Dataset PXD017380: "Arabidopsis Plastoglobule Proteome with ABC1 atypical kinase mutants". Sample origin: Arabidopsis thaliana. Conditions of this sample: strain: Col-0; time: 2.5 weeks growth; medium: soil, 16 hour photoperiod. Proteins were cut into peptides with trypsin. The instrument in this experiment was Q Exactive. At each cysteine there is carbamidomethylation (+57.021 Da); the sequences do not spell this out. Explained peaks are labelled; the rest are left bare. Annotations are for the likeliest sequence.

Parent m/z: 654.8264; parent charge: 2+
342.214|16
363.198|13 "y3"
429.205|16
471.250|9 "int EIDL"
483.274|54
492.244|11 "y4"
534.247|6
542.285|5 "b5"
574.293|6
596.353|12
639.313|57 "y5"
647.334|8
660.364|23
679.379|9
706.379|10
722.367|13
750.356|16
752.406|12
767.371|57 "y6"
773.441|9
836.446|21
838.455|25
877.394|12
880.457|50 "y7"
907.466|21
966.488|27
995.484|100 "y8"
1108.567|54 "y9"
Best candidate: AEIDLQFESTR
Estimated probability: 0.99
Modified residues: none
Error: +1.9 ppm
Precursor neutral mass: 1307.638 Da